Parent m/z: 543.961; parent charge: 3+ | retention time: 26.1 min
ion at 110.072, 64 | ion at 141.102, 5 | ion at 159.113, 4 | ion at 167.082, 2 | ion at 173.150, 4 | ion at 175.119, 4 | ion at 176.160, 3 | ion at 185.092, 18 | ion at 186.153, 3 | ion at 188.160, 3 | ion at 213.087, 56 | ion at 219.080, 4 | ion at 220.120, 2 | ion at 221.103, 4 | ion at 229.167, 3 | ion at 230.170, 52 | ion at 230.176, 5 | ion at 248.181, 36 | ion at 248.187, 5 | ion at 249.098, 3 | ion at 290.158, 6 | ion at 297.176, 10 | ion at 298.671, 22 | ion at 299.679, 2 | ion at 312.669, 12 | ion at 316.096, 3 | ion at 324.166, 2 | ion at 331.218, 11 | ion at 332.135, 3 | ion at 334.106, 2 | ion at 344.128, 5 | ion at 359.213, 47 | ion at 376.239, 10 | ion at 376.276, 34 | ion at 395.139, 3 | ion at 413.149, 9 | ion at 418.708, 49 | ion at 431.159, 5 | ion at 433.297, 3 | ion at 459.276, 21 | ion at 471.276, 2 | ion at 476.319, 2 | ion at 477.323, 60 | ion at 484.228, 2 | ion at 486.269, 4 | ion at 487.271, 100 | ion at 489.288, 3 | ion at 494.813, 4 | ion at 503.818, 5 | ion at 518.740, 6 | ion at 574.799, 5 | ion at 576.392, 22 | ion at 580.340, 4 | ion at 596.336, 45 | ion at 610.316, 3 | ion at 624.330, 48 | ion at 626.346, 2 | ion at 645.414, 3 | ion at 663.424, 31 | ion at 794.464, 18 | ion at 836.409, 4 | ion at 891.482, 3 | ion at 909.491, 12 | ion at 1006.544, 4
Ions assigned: 110.072 [H immonium], 185.092 [int(PD-CO)], 213.087 [int(PD)], 219.080 [int(MS)], 230.170 [tag ion], 312.669 [b(3) 2+], 316.096 [int(DMS-H2O)], 331.218 [a(1)], 334.106 [int(DMS)], 344.128 [int(PDM)], 359.213 [b(1)], 376.276 [y(1)], 418.708 [b(5) 2+], 431.159 [int(PDMS)], 459.276 [a(2)], 477.323 [y(2)], 484.228 [b(6) 2+], 487.271 [b(2)], 518.740 [b(7)-H2O 2+], 576.392 [y(3)], 596.336 [a(3)], 624.330 [b(3)], 645.414 [y(4)-H2O], 663.424 [y(4)], 794.464 [y(5)], 836.409 [b(5)], 891.482 [y(6)-H2O], 909.491 [y(6)], 1006.544 [y(7)]
Plausible peptides:
1) [TMT6plex]-EQHPDMSVTK[TMT6plex] [99%]
Chemical formula: C64[13C]8H118N16[15N]2O22S | Calculated mass: 1628.8598 Da | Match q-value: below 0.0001 | Neutral mass: 1628.861 Da | Residues the ladder does not order: none

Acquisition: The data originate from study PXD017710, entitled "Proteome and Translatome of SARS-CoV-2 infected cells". Taxon: Homo sapiens. Sample details: run type: fraction series; material: cells; fraction: 3. Peptides were produced with trypsin as the protease. The instrument in this experiment was Q Exactive HF; ions were fragmented by HCD.